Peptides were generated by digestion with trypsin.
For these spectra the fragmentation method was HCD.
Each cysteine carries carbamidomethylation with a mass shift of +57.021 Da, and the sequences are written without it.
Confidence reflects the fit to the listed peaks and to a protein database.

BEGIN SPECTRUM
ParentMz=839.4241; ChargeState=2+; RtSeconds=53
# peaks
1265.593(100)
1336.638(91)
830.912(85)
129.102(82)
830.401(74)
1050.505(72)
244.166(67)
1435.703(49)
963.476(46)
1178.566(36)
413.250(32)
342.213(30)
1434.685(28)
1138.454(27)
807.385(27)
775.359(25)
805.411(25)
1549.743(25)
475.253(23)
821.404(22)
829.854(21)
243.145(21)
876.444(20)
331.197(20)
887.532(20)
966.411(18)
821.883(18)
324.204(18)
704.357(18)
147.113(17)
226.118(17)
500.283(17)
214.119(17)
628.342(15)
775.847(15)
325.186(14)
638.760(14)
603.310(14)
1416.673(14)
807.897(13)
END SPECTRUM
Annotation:
  129.102 y1-H2O+
  147.113 y1+
  214.119 internal NV
  226.118 b2-NH3+
  243.145 b2+
  244.166 y2+
  324.204 b3-H2O+
  325.186 b3-NH3+
  331.197 y3+
  342.213 b3+
  413.250 b4+
  475.253 y5+
  500.283 b5+
  603.310 y6+
  628.342 b6+
  704.357 y7+
  805.411 y8+
  830.912 precursor-NH3++
  876.444 y9+
  963.476 y10+
  1050.505 y11+
  1178.566 y12+
  1265.593 y13+
  1336.638 y14+
  1416.673 b15-H2O+
  1434.685 b15+
  1435.703 y15+
  1549.743 y16+
First choice: KNVASQSSATTQGSSPK [99%]
Modified residues: none
Calculated mass: 1676.8329 Da
Precursor mass error: +0.4 ppm
Matched intensity: 78%
Precursor neutral mass: 1676.834 Da
Order not fixed by the main ion series: G13-S14